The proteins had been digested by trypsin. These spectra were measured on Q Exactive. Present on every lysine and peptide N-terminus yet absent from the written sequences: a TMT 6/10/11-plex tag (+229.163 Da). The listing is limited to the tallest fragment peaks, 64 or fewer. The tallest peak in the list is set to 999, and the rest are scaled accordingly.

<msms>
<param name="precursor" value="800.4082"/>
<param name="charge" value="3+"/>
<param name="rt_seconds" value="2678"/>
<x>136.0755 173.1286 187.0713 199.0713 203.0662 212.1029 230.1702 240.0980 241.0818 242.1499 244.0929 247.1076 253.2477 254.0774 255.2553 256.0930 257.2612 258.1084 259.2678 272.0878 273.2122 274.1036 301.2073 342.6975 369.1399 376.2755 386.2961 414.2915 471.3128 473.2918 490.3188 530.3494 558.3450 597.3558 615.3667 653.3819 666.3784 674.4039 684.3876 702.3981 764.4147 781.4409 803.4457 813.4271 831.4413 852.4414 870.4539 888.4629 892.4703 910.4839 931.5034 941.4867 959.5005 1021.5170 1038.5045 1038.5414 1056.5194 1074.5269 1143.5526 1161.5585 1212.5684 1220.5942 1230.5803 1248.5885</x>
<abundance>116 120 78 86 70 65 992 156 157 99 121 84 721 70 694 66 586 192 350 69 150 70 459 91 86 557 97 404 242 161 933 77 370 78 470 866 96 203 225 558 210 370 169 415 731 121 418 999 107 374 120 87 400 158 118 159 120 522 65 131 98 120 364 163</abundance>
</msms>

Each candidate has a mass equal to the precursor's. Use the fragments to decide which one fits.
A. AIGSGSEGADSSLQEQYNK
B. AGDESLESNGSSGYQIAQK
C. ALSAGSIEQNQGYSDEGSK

AIGSGSEGADSSLQEQYNK, candidate A. The counts of b and y ions that match are 18 for A, 3 for B and 3 for C.

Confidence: 99%
Fragment matches: immonium Y at 136.0755, internal-EG at 187.0713, internal-DS at 203.0662, intact tag at 230.1702, internal-QE-H2O at 240.0980, internal-LQ at 242.1499, internal-GAD at 244.0929, internal-GSE-H2O at 256.0930, internal-QE at 258.1084, a1+ at 273.2122, internal-GSE at 274.1036, b1+ at 301.2073, y1+ at 376.2755, a2+ at 386.2961, b2+ at 414.2915, b3+ at 471.3128, y2-NH3+ at 473.2918, y2+ at 490.3188, a4+ at 530.3494, b4+ at 558.3450, b5-H2O+ at 597.3558, b5+ at 615.3667, y3+ at 653.3819, a6+ at 674.4039, b6-H2O+ at 684.3876, b6+ at 702.3981, y4-NH3+ at 764.4147, y4+ at 781.4409, a7+ at 803.4457, b7-H2O+ at 813.4271, b7+ at 831.4413, b8-H2O+ at 870.4539, b8+ at 888.4629, y5-H2O+ at 892.4703, y5+ at 910.4839, a9+ at 931.5034, b9-H2O+ at 941.4867, b9+ at 959.5005, y6-NH3+ at 1021.5170, y6+ at 1038.5414, b10-H2O+ at 1056.5194, b10+ at 1074.5269, b11-H2O+ at 1143.5526, b11+ at 1161.5585, a12+ at 1220.5942, b12-H2O+ at 1230.5803, b12+ at 1248.5885